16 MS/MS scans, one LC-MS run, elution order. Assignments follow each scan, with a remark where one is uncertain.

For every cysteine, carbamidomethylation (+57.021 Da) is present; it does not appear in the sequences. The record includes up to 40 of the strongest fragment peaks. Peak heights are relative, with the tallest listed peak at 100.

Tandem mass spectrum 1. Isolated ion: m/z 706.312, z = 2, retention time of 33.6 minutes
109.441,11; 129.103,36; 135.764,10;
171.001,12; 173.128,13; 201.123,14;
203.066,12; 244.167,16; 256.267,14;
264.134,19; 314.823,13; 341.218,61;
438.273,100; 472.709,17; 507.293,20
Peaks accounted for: 244.167 = y2, 341.218 = y3, 438.273 = y4, 201.123 = b2, 129.103 = y1-18, 507.293 = y5-98, 173.128 = a2, 203.066 = internal DS
Best hit: LSM[Oxidation]EDSKS[Phospho]PPPK - 85%
Calculated mass: 1410.6102 Da
Bonds covered: 4 of 11
Observed mass: 1410.609 Da
Residues whose order the peaks leave open: L1-S2, M3-S8, P11-K12

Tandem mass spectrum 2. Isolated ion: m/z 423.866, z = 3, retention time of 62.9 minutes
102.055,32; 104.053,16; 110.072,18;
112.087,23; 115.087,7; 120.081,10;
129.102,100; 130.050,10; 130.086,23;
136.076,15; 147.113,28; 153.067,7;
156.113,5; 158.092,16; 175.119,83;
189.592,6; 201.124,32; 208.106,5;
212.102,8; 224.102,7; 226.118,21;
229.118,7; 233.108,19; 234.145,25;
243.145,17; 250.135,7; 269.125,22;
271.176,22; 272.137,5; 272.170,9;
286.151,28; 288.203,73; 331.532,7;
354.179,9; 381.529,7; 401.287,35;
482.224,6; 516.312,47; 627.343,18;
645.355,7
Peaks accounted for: 175.119 = y1, 288.203 = y2, 401.287 = y3, 516.312 = y4, 645.355 = y5, 243.145 = b2, 158.092 = y1-17, 271.176 = y2-17, 627.343 = y5-18, 226.118 = b2-17, 354.179 = b3-17, 201.124 = internal DI-28, 229.118 = internal DI, 102.055 = immonium E, 112.087 = immonium R-17
Best hit: KNQS[Phospho]SEDILR - 55%; or KNQSS[Phospho]EDILR - 45%
Observed mass: 1268.576 Da

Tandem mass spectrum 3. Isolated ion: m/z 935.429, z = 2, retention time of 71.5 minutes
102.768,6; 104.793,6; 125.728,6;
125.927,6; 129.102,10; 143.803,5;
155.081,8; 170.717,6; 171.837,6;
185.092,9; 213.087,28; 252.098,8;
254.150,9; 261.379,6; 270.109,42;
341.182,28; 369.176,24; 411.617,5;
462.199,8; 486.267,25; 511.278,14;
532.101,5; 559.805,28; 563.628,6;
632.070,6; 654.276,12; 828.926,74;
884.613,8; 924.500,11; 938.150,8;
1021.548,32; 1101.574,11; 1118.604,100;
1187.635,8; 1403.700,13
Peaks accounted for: 486.267 = y4, 924.500 = y8, 1021.548 = y9, 511.278 = y9(2+), 1118.604 = y10, 559.805 = y10(2+), 213.087 = b2, 270.109 = b3, 369.176 = b4, 129.102 = y1-18, 1101.574 = y10-17, 1187.635 = y11-98, 1403.700 = y13-98, 828.926 = y16-98(2+), 252.098 = b3-18, 654.276 = b7-98, 185.092 = a2, 341.182 = a4, 155.081 = internal PG, 254.150 = internal PGV
Best hit: DPGVSES[Phospho]PPPGRQPNQK - 98%
Calculated mass: 1868.8418 Da
Bonds covered: 7 of 16
Observed mass: 1868.843 Da
Residues whose order the peaks leave open: D1-P2, S5-S7, P10-Q13, P14-K17

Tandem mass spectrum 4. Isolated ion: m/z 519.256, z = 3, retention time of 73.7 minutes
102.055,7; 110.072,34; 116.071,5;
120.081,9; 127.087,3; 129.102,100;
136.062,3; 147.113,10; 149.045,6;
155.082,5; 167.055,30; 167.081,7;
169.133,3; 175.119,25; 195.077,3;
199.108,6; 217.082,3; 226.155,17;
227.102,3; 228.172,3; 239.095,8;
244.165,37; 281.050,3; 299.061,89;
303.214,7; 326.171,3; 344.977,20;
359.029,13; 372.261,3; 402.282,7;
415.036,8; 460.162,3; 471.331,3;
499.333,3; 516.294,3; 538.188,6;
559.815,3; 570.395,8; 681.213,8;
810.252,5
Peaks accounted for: 147.113 = y1, 244.165 = y2, 372.261 = y3, 471.331 = y4, 570.395 = y5, 129.102 = y1-18, 226.155 = y2-18, 102.055 = immonium E
Best hit: IKSS[Phospho]PS[Phospho]PEVVKPK - 45%; or IKS[Phospho]S[Phospho]PSPEVVKPK - 25%; or IKS[Phospho]SPS[Phospho]PEVVKPK - 20%
Observed mass: 1554.746 Da

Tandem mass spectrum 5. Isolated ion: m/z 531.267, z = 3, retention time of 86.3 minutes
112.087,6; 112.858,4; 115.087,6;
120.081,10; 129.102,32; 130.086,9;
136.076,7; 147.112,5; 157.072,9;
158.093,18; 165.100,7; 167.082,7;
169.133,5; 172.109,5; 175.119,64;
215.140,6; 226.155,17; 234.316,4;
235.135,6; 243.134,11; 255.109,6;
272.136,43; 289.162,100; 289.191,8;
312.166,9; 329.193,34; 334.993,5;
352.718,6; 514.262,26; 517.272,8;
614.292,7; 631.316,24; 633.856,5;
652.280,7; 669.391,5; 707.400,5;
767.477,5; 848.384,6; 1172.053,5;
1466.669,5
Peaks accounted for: 175.119 = y1, 329.193 = y3, 165.100 = y3(2+), 517.272 = y5, 631.316 = y6, 633.856 = y12(2+), 848.384 = b8, 158.093 = y1-17, 312.166 = y3-17, 614.292 = y6-17, 112.087 = immonium R-17
Best hit: SGT[Phospho]TPKPVINSTPGR - 35%; or S[Phospho]GTTPKPVINSTPGR - 30%; or SGTT[Phospho]PKPVINSTPGR - 30%
Observed mass: 1590.779 Da

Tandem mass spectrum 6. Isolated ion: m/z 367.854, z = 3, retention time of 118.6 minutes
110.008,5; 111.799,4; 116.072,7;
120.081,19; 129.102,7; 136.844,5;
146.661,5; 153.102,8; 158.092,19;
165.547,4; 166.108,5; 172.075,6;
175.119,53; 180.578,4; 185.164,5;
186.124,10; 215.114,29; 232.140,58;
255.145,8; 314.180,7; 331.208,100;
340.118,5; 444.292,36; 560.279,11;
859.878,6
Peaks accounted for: 175.119 = y1, 232.140 = y2, 331.208 = y3, 166.108 = y3(2+), 444.292 = y4, 186.124 = b2, 158.092 = y1-17, 215.114 = y2-17, 314.180 = y3-17, 255.145 = b3-18, 560.279 = b6-98, 120.081 = immonium F
Best hit: KGSFS[Phospho]ALVGR - 50%; or KGS[Phospho]FSALVGR - 50%
Observed mass: 1100.540 Da

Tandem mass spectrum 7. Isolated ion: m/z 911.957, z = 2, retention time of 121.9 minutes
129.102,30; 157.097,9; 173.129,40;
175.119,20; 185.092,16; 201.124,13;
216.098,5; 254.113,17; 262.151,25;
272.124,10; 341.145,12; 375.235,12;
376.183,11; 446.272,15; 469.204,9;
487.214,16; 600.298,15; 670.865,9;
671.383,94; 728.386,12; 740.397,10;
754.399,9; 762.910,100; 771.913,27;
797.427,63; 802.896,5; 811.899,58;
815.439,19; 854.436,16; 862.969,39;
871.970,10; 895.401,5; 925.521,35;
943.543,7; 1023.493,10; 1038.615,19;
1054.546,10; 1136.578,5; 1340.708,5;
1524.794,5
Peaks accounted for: 175.119 = y1, 262.151 = y2, 375.235 = y3, 446.272 = y4, 671.383 = y6, 895.401 = y8, 1023.493 = y9, 1136.578 = y10, 811.899 = y15(2+), 201.124 = b2, 740.397 = y7-98, 797.427 = y8-98, 925.521 = y9-98, 670.865 = y13-98(2+), 762.910 = y15-98(2+), 802.896 = y15-18(2+), 1054.546 = b11-98, 173.129 = a2, 862.969 = precursor-98(2+), 157.097 = internal PS-28, 185.092 = internal PS, 216.098 = internal SQ, 254.113 = internal PSS-18, 272.124 = internal PSS, 487.214 = internal PSSSQ, 600.298 = internal PSSSQL
Best hit: SLPSSSQLKGS[Phospho]PQAISR - 99%
Calculated mass: 1821.8986 Da
Bonds covered: 9 of 16
Observed mass: 1821.899 Da
Residues whose order the peaks leave open: S1-L2, P3-Q7, G10-S11, P12-Q13

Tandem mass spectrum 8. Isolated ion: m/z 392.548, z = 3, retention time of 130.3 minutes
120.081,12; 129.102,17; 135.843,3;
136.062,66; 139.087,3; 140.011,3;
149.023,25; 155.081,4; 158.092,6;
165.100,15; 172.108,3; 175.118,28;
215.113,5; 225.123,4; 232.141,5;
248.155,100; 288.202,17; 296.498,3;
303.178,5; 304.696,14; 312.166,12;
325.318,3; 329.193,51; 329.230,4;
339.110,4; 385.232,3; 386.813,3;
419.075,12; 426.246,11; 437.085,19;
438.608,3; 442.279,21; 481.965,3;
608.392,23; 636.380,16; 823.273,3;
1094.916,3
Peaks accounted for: 175.118 = y1, 232.141 = y2, 329.193 = y3, 165.100 = y3(2+), 442.279 = y4, 158.092 = y1-17, 215.113 = y2-17, 312.166 = y3-17, 426.246 = b4-98, 636.380 = b6-98, 329.230 = a3
Best hit: RSLS[Phospho]PILPGR - 85%; or RS[Phospho]LSPILPGR - 10%
Calculated mass: 1174.6224 Da
Bonds covered: 4 of 9
Observed mass: 1174.622 Da
Residues whose order the peaks leave open: R1-I6

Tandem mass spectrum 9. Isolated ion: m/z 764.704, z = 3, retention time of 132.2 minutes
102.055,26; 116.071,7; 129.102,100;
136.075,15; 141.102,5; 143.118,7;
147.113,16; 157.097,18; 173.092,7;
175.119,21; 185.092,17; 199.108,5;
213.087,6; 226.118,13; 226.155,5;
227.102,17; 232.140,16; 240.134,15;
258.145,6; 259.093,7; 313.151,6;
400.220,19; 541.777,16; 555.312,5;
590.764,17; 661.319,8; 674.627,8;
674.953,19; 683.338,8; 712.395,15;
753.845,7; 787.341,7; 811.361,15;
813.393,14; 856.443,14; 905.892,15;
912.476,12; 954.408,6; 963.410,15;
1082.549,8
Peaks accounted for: 147.113 = y1, 590.764 = y11(2+), 185.092 = b2, 555.312 = b5, 813.393 = b7, 129.102 = y1-18, 400.220 = y4-98, 712.395 = y7-98, 856.443 = y9-98, 1082.549 = y11-98, 541.777 = y11-98(2+), 157.097 = a2, 102.055 = immonium E
Best hit: SPEKIEEVLSPEGSPSKS[Phospho]PSK - 70%; or SPEKIEEVLSPEGSPSKSPS[Phospho]K - 20%
Observed mass: 2291.090 Da

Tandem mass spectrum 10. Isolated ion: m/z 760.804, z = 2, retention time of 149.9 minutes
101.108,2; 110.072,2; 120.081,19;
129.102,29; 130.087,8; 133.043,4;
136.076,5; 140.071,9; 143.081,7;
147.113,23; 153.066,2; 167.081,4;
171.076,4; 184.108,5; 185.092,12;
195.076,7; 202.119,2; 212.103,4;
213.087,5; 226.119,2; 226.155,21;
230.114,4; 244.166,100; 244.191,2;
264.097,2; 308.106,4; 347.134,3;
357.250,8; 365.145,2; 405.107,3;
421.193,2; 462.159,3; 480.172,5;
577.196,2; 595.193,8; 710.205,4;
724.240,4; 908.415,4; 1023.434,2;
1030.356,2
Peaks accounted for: 147.113 = y1, 244.166 = y2, 357.250 = y3, 908.415 = y7, 230.114 = b2, 129.102 = y1-18, 130.087 = y1-17, 226.155 = y2-18, 212.103 = b2-18, 213.087 = b2-17, 710.205 = b6-18, 202.119 = a2, 308.106 = internal CF, 405.107 = internal DEC, 421.193 = internal CFI, 101.108 = immonium K, 120.081 = immonium F, 133.043 = immonium C(cam)
Best hit: QTS[Phospho]TDDECFIPK - 60%; or QTST[Phospho]DDECFIPK - 40%
Observed mass: 1519.593 Da

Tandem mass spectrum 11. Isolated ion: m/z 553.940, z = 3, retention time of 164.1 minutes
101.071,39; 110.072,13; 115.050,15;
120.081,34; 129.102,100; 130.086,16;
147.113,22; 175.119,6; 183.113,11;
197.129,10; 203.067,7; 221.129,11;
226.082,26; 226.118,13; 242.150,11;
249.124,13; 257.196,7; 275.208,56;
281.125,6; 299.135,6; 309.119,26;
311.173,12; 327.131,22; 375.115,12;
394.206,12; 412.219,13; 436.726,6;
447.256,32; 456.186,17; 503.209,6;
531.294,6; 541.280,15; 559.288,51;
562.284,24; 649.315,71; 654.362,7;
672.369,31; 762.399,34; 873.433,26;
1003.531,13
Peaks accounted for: 147.113 = y1, 275.208 = y2, 447.256 = y4, 562.284 = y5, 649.315 = y6, 762.399 = y7, 129.102 = y1-18, 130.086 = y1-17, 257.196 = y2-18, 873.433 = y8-17, 436.726 = y8-18(2+), 183.113 = b2-98, 311.173 = b3-98, 412.219 = b4-98, 559.288 = b5-98, 672.369 = b6-98, 203.067 = internal SD, 221.129 = internal TF-28, 242.150 = internal LQ, 249.124 = internal TF, 375.115 = internal SDGD, 101.071 = immonium Q, 120.081 = immonium F
Best hit: LS[Phospho]QTFLQLSDGDKK - 90%; or LSQT[Phospho]FLQLSDGDKK - 5%
Calculated mass: 1658.7917 Da
Bonds covered: 6 of 13
Observed mass: 1658.798 Da
Residues whose order the peaks leave open: L1-Q7, G11-D12

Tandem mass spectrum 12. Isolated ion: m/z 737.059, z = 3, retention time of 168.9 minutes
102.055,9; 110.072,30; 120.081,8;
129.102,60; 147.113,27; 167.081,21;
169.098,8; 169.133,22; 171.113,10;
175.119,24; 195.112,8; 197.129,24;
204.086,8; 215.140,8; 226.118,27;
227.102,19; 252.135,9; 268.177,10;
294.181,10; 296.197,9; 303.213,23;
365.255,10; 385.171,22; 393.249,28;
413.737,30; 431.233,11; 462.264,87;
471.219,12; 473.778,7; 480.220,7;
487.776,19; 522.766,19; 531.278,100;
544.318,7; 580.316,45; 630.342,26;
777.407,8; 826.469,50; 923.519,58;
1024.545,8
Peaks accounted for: 147.113 = y1, 531.278 = y5, 630.342 = y6, 826.469 = y8, 413.737 = y8(2+), 923.519 = y9, 462.264 = y9(2+), 480.220 = b8(2+), 129.102 = y1-18, 268.177 = b2-17, 580.316 = b5-98, 431.233 = b8-98(2+), 471.219 = b8-18(2+), 487.776 = b9-98(2+), 544.318 = b10-98(2+), 169.133 = internal PV-28, 195.112 = internal PP, 197.129 = internal PV, 215.140 = internal LT, 227.102 = internal PE, 294.181 = internal PPV, 296.197 = internal PVV, 385.171 = internal PTAD, 393.249 = internal PPVV, 102.055 = immonium E
Best hit: KRPES[Phospho]PPSILTPPVVPTADK - 80%; or KRPESPPS[Phospho]ILTPPVVPTADK - 10%
Observed mass: 2208.155 Da

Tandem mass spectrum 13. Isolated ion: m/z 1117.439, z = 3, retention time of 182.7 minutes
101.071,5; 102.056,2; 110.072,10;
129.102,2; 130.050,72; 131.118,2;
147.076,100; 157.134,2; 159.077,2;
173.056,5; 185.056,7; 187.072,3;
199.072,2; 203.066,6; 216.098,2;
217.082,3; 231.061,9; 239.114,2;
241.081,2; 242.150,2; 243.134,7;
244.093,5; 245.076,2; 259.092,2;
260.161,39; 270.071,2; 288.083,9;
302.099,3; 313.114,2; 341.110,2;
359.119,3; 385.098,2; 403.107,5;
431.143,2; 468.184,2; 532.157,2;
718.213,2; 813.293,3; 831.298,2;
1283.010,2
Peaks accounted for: 147.076 = y1, 260.161 = y2, 231.061 = b2, 288.083 = b3, 403.107 = b4, 532.157 = b5, 718.213 = b7, 831.298 = b8, 130.050 = y1-17, 242.150 = y2-18, 243.134 = y2-17, 270.071 = b3-18, 385.098 = b4-18, 813.293 = b8-18, 203.066 = a2, 159.077 = internal EG-28, 173.056 = internal DG, 187.072 = internal EG, 199.072 = internal SE-18, 216.098 = internal QD-28, 217.082 = internal SE, 239.114 = internal TH, 241.081 = internal EE-18, 244.093 = internal QD, 245.076 = internal DE, 259.092 = internal EE, 302.099 = internal GDE, 359.119 = internal ADDG, 431.143 = internal GDEE, 101.071 = immonium Q, 102.056 = immonium E, 110.072 = immonium H
Best hit: DDGDEEGLLTHSEEELEHS[Phospho]QDTDADDGALQ - 30%; or DDGDEEGLLTHSEEELEHSQDT[Phospho]DADDGALQ - 25%; or DDGDEEGLLTHS[Phospho]EEELEHSQDTDADDGALQ - 20%; or DDGDEEGLLT[Phospho]HSEEELEHSQDTDADDGALQ - 15%
Observed mass: 3349.295 Da

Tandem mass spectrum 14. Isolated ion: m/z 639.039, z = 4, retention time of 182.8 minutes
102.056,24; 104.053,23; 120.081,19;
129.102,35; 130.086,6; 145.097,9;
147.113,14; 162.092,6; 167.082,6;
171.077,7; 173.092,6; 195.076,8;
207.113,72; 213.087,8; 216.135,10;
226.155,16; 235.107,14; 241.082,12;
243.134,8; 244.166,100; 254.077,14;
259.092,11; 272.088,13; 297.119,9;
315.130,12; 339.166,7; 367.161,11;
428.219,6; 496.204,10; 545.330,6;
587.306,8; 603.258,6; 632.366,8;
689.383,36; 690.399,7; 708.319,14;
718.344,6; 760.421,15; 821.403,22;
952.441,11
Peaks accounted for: 147.113 = y1, 244.166 = y2, 545.330 = y5, 632.366 = y6, 689.383 = y7, 760.421 = y8, 235.107 = b2, 708.319 = b6, 821.403 = b7, 952.441 = b8, 129.102 = y1-18, 130.086 = y1-17, 226.155 = y2-18, 207.113 = a2, 145.097 = internal TA-28, 173.092 = internal TA, 216.135 = internal SK, 241.082 = internal EE-18, 243.134 = internal EL, 259.092 = internal EE, 102.056 = immonium E, 104.053 = immonium M, 120.081 = immonium F
Best hit: SFSKEELMSS[Phospho]DLEETAGSTSIPK - 45%; or SFSKEELMS[Phospho]SDLEETAGSTSIPK - 40%; or SFSKEELMSSDLEET[Phospho]AGSTSIPK - 10%
Observed mass: 2552.127 Da

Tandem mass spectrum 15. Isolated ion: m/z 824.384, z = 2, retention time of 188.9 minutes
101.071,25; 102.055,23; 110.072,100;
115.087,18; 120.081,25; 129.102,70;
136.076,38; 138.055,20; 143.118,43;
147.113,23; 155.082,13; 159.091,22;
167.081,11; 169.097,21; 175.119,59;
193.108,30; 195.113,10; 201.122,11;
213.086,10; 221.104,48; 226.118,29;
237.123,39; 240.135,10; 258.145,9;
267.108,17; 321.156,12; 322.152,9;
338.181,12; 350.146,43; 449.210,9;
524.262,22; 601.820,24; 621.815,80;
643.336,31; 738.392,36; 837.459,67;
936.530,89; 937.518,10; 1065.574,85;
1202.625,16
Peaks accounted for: 175.119 = y1, 338.181 = y2, 524.262 = y3, 738.392 = y5, 837.459 = y6, 936.530 = y7, 1065.574 = y8, 1202.625 = y9, 601.820 = y9(2+), 321.156 = y2-17, 643.336 = y10-98(2+), 237.123 = a2, 201.122 = internal VT, 267.108 = internal HE, 102.055 = immonium E, 110.072 = immonium H, 136.076 = immonium Y, 159.091 = immonium W
Best hit: TYT[Phospho]HEVVTLWYR - 80%; or T[Phospho]YTHEVVTLWYR - 10%
Observed mass: 1646.753 Da

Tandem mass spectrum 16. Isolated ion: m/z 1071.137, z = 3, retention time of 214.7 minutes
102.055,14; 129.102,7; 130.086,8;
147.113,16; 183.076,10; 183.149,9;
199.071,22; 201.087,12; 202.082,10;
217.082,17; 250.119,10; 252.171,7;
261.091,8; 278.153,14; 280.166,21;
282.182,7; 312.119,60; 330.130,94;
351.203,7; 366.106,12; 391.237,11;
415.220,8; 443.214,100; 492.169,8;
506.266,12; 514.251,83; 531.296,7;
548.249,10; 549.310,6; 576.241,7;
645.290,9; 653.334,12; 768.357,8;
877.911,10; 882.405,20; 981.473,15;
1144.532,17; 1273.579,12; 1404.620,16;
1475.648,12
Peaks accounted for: 147.113 = y1, 278.153 = y2, 391.237 = y3, 506.266 = y4, 653.334 = y5, 768.357 = y6, 882.405 = y7, 981.473 = y8, 1144.532 = y9, 1273.579 = y10, 1404.620 = y11, 1475.648 = y12, 201.087 = b2, 330.130 = b3, 443.214 = b4, 514.251 = b5, 645.290 = b6, 129.102 = y1-18, 130.086 = y1-17, 877.911 = y15-98(2+), 183.076 = b2-18, 312.119 = b3-18, 415.220 = a4, 199.071 = internal SE-18, 202.082 = internal SN, 217.082 = internal SE, 261.091 = internal ME, 282.182 = internal PLA, 366.106 = internal PTS[Phospho], 576.241 = internal PTS[Phospho]PL, 102.055 = immonium E
Best hit: [Acetyl]-ASELAMSNSDLPTS[Phospho]PLAMEYVNDFDLMK - 90%
Calculated mass: 3210.3848 Da
Bonds covered: 17 of 27
Observed mass: 3210.389 Da
Residues whose order the peaks leave open: A1-S2, S7-L16

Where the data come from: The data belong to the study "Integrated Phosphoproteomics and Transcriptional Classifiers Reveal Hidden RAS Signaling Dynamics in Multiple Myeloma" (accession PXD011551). Organism of origin: Homo sapiens. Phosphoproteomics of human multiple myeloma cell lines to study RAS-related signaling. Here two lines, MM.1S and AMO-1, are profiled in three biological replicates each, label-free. Cleavage enzyme: trypsin. Precursors were fragmented using HCD; instrument: Q Exactive Plus.